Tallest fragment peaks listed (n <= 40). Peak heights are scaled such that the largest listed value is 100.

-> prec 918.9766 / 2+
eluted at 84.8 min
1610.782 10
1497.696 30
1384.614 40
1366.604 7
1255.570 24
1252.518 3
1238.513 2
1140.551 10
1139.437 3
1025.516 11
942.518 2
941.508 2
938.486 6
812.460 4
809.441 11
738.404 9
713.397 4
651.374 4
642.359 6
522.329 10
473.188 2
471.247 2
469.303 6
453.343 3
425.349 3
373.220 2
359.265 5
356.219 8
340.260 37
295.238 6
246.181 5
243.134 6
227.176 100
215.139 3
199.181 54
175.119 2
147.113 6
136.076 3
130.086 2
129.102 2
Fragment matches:
y(1)+ +K	147.11
y(2)+ +V	246.18
y(3)+ +L	359.27
y(4)+ +Y	522.33
y(5)+ +E	651.37
y(6)+ +S	738.40
y(7)+ +A	809.44
y(8)+ +E	938.49
y(9)+ +S	1025.52
y(10)+ +D	1140.55
y(11)+ +D	1255.57
y(12)+ +E	1384.61
y(13)+ +I	1497.70
y(14)+ +I	1610.78
b(2)+ +IL	227.18
b(3)+ +I	340.26
b(4)+ +I	453.34
y(1)-H2O+	129.10
y(1)-NH3+	130.09
y(12)-H2O+	1366.60
a(2)+	199.18
a(4)+	425.35
internal-IE-CO	215.14
internal-IE	243.13
internal-IIE	356.22
internal-LIIE	469.30
internal-IIED	471.25
internal-IEDD	473.19
immonium Y	136.08
Ranking:
#1 ILIIEDDSEASEYLVK (prob. 99%)
Mods: none; Chemical formula: C82H133N17O30; Monoisotopic mass: 1835.9404 Da; Precursor mass error: -1.0 ppm; Explained intensity: 92%; Observed mass: 1835.939 Da; Residues whose order the peaks leave open: none

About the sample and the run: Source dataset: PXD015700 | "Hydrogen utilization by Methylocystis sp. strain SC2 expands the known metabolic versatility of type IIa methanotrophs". Organism(s): Methylocystis hydrogenophila. Proteins were cut into peptides with trypsin. Data acquired on Q Exactive.